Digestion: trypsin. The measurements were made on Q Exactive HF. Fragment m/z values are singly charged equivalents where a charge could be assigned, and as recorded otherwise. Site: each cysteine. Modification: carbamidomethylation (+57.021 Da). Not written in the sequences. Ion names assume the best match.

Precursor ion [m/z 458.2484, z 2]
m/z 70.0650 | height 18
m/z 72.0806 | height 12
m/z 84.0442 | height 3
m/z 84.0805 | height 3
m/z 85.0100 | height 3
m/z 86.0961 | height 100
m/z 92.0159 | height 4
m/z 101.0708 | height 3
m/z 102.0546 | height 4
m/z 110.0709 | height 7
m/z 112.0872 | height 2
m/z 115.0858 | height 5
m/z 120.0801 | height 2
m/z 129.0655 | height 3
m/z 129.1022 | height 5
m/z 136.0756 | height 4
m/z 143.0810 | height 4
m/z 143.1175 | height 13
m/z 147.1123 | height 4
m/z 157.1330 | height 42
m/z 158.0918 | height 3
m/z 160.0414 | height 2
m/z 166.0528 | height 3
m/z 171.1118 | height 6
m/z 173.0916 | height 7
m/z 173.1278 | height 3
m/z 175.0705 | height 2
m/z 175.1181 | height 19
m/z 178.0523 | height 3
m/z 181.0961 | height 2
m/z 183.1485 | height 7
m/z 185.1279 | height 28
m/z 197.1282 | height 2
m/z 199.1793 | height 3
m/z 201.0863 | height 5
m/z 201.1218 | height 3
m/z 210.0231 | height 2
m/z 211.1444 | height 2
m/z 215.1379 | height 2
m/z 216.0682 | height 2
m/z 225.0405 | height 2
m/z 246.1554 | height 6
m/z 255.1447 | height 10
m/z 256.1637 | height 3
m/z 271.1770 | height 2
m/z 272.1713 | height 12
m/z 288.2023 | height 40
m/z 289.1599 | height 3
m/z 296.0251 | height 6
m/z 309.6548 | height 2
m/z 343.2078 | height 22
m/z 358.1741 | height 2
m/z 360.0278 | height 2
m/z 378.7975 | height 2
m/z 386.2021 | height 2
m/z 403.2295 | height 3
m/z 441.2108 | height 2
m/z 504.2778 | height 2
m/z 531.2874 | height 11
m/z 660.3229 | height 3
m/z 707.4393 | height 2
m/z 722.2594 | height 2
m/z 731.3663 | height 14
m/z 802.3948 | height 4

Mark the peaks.
y1 at 175.1181; y2 at 288.2023; y3 at 403.2295; y4 at 531.2874; y5 at 660.3229; y6 at 731.3663; y7 at 802.3948; b2 at 185.1279; b3 at 256.1637; y1-NH3 at 158.0918; y2-NH3 at 271.1770; y3-NH3 at 386.2021; a2 at 157.1330; AA-CO internal at 115.0858; AA internal at 143.0810; AE-CO internal at 173.0916; AE internal at 201.0863; E-H2O immonium at 84.0442; L/I immonium at 86.0961; Q immonium at 101.0708; E immonium at 102.0546; R-NH3 immonium at 112.0872

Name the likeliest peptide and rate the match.
LAAEQDIR
Confidence in the match: very strong, 99%